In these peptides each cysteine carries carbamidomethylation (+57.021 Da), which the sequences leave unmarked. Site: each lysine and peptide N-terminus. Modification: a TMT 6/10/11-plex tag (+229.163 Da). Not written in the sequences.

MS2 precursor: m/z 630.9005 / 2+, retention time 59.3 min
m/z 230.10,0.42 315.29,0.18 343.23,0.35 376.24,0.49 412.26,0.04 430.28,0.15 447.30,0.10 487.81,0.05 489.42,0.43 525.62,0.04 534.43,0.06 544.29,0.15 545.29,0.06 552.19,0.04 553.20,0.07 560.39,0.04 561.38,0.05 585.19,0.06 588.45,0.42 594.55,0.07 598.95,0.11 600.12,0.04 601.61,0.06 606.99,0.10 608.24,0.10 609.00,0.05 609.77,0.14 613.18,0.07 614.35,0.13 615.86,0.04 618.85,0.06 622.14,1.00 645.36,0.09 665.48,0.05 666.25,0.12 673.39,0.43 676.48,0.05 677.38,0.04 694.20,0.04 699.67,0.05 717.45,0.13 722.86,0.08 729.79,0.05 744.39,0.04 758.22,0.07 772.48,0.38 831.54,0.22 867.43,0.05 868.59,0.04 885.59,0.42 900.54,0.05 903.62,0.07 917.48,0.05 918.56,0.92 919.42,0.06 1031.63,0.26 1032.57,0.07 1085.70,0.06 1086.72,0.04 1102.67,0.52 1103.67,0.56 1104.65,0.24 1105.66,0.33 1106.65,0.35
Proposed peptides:
#1 ISNEVLK: 0.99
Modifications: only the fixed ones
Explained intensity: 54%
Order not shown by the fragments: none
What each peak is:
y1+	376.24
y2+	489.42
y3+	588.45
y4+	717.45
y5+	831.54
y6+	918.56
b1+	343.23
b2+	430.28
b3+	544.29
b4+	673.39
b5+	772.48
b6+	885.59
y6-H2O+	900.54
b2-H2O+	412.26
b6-H2O+	867.43
a1+	315.29
a4+	645.36
precursor-H2O++	622.14
b3+ iso1	545.29
y6+ iso1	919.42

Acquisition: Sample organism: Homo sapiens. Sample conditions: run type: fraction series; strain: Jurkat; material: cells; health: T-cell acute lymphoblastic leukemia cell line; time: 4 hours; tmt channels: vehicle (DMSO) x3, ALV1 1 µM, ALV2 1 µM; fraction: 3. The digestion used trypsin. For these measurements the instrument was Orbitrap Fusion Lumos and fragmentation was done by CID. Low-resolution MS/MS; allow 0.5 m/z on fragment masses.